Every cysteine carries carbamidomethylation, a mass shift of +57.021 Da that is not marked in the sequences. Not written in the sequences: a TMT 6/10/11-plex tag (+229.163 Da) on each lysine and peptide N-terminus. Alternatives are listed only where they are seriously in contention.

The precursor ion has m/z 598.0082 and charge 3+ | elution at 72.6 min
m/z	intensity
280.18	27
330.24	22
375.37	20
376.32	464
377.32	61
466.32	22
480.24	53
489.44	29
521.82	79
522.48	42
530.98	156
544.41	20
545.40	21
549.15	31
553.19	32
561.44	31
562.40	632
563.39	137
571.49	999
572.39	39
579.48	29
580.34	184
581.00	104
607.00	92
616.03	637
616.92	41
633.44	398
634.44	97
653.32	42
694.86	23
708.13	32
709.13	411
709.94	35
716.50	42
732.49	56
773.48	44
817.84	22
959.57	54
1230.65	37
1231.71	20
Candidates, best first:
  GSGTALGWTVAWK: 0.99
Mods: only the fixed ones
Chemical formula: C78[13C]8H132N18[15N]2O21
Error: -3.2 ppm
Intensity explained: 88%
Cleavages seen: 7 of 12
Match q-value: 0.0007
From protein: Streptavidin (P22629)
Protein's organism: Streptomyces avidinii
Peptide ends: one end was not made by the enzyme
Assignments: y1 376.32 | y2 562.40 | y3 633.44 | y4 732.49 | b6 716.50 | b7 773.48 | b8 959.57 | b8²⁺ 480.24 | b9²⁺ 530.98 | b10²⁺ 580.34 | b11 1230.65 | b11²⁺ 616.03 | b12²⁺ 709.13 | y2-H2O 544.41 | y2-NH3 545.40 | b9-H2O²⁺ 521.82 | b10-H2O²⁺ 571.49 | b11-H2O²⁺ 607.00 | y1 isotope 377.32 | y2 isotope 563.39 | y3 isotope 634.44 | b11 isotope 1231.71

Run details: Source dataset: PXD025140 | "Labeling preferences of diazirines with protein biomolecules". Derived from Homo sapiens. Conditions of this sample: strain: SK-N-SH; material: cells; extract: streptavidin enrichment of probe-labelled proteins, tryptic peptides; fraction: fraction 4. enzyme=trypsin. Fragment spectra were generated by CID and measured on Orbitrap Fusion. Fragment m/z values are accurate only to about 0.5.